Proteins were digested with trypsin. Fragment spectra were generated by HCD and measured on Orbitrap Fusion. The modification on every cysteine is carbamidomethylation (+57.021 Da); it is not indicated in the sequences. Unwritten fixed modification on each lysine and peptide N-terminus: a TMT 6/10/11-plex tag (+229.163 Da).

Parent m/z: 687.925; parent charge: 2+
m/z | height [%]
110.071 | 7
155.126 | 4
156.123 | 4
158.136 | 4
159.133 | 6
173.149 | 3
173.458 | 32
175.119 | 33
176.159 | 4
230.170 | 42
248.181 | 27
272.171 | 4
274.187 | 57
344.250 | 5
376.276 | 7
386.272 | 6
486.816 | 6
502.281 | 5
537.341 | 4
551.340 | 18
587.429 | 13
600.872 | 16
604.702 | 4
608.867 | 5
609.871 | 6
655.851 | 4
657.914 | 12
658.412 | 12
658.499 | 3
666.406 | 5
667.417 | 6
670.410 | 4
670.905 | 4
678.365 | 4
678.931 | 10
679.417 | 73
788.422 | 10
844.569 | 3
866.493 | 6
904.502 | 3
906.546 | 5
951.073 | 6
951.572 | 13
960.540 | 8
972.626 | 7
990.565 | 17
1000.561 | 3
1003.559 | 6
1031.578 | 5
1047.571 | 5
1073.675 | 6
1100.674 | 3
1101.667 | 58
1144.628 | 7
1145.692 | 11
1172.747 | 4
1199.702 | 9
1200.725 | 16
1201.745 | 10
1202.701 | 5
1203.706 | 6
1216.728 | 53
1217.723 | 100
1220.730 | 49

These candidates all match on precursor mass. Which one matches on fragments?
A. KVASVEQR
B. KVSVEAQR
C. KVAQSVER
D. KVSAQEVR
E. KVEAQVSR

Final answer: D, KVSAQEVR. Tally of matched b and y ions: 6 for A, 5 for B, 7 for C, 10 for D and 5 for E.

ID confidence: 95%
Assigned peaks:
  175.119 y1
  230.170 tag ion
  274.187 y2
  486.816 b5++
  551.340 b6++
  587.429 b1
  600.872 b7++
  658.499 a2
  679.417 precursor-NH3++
  788.422 y7
  844.569 b4
  972.626 b5
  1073.675 a6
  1101.667 b6